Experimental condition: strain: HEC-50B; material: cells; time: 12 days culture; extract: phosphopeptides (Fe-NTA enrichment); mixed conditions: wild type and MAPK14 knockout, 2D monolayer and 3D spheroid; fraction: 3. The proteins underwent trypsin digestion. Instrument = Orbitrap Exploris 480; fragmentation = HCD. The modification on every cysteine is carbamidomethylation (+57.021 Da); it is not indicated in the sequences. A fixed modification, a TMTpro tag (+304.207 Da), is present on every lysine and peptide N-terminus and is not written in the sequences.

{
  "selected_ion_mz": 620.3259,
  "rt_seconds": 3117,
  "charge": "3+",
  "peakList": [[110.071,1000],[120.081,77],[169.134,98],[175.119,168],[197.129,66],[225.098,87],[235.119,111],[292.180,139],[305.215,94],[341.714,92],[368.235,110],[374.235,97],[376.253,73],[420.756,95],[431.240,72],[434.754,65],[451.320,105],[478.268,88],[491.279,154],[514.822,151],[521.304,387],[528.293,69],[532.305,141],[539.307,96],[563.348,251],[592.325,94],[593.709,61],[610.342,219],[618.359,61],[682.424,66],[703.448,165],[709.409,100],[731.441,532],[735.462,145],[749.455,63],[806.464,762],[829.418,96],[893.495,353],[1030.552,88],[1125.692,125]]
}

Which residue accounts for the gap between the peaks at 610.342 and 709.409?
The observed gap, 99.067, agrees with the residue mass of valine (V), 99.068.

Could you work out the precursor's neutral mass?
1857.956 Da, where the mass equals 3 times (m/z − 1.00728).

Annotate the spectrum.
175.12 y1, 539.31 y5, 610.34 y6, 709.41 y7, 806.46 y8, 893.50 y9, 1030.55 y10, 829.42 b4, 521.30 b2-H3PO4, 618.36 b3-H3PO4, 731.44 b4-H3PO4, 434.75 b5-H3PO4^2+, 478.27 b6-H3PO4^2+, 169.13 int. PV-CO, 197.13 int. PV, 225.10 int. HS, 110.07 Imm-H, 120.08 Imm-F, 305.22 tag ion

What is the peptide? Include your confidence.
S(ph)FPLHSPVAGVAHR
Confidence: firm

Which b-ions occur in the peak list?
b4.

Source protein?
Neuralized-like protein 4 (NEURL4, Q96JN8), residues 902 to 915.

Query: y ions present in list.
y1, y5, y6, y7, y8, y9 and y10.